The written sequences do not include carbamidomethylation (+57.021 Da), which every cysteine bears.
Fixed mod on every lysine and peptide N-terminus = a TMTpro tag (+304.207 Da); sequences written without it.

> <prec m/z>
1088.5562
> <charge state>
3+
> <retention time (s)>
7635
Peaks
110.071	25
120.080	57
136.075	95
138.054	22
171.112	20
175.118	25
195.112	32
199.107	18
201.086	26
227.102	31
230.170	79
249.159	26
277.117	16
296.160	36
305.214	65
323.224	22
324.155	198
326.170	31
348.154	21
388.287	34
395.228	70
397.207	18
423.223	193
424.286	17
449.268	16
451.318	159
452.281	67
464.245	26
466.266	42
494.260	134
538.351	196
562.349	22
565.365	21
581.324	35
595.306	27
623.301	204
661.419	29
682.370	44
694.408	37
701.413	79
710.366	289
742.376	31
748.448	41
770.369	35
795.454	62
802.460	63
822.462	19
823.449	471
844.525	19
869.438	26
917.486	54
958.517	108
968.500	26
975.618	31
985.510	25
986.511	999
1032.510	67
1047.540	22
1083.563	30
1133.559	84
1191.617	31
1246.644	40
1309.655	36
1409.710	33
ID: FEEIYPPEVAEFVYITDDTYSK, probability 99%
Modifications: only the fixed ones
Elemental formula: C141[13C]14H225N25[15N]4O47
Monoisotopic mass: 3262.6459 Da
Cleavages seen: 16 of 21
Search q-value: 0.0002
Protein: Cyclin-A2 (Ccna2, P51943)
Peak assignments: 451.32: y1, 538.35: y2, 701.41: y3, 802.46: y4, 917.49: y5, 1032.51: y6, 1133.56: y7, 1246.64: y8, 1409.71: y9, 452.28: b1, 581.32: b2, 710.37: b3, 823.45: b4, 986.51: b5, 1083.56: b6, 1309.66: b8, 968.50: b5-H2O, 424.29: a1, 682.37: a3, 795.45: a4, 958.52: a5, 171.11: internal VA, 195.11: internal PP, 199.11: internal PE-CO, 201.09: internal AE, 227.10: internal PE, 277.12: internal EF, 324.16: internal PPE, 326.17: internal PEV, 348.15: internal AEF, 397.21: internal PEVA, 423.22: internal PPEV, 494.26: internal PPEVA, 623.30: internal PPEVAE, 120.08: immonium F, 136.08: immonium Y, 305.21: cleaved tag

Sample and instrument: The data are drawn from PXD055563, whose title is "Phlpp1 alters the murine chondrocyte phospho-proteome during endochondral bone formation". The sample was sourced from Mus musculus. Recorded for this sample: material: chondrocytes; extract: total protein (unenriched); fraction: 11. The proteins were cleaved with trypsin. The instrument was Orbitrap Fusion Lumos.